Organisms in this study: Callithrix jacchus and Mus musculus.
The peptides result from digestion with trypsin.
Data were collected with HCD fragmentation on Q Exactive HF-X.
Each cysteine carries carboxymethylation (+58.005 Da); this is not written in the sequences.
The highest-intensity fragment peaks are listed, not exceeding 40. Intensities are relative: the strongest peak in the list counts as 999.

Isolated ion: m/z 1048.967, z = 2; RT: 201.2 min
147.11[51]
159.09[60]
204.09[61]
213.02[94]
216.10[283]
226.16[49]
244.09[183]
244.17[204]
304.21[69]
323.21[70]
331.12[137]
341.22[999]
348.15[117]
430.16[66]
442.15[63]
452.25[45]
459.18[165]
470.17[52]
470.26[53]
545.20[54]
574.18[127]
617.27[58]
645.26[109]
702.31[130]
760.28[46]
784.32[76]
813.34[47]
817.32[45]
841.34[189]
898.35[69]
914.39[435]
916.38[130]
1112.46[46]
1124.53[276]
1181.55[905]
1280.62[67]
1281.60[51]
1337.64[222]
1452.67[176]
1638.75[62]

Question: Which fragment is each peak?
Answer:
y1 +K: 147.11
y2 +P: 244.17
y3 +P: 341.22
y4 +E: 470.26
y6 +CA: 702.31
y8 +PD: 914.39
y10 +PL: 1124.53
y11 +G: 1181.55
y12 +V: 1280.62
y13 +G: 1337.64
y14 +D: 1452.67
y15 +W: 1638.75
b2 +SQ: 216.10
b3 +D: 331.12
b4 +Q: 459.18
b5 +W: 645.26
b6 +D: 760.28
b7 +G: 817.32
b8 +V: 916.38
y2-18: 226.16
y3-18: 323.21
y4-18: 452.25
b4-17: 442.15
a5: 617.27
internal-QD: 244.09
internal-DQWD: 545.20
internal-PDCAE: 574.18
immonium W: 159.09

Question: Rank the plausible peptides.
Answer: {"SQDQWDGVGPLPDCAEPPK": "99%"}

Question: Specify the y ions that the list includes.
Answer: y1, y2, y3, y4, y6, y8, y10, y11, y12, y13, y14 and y15.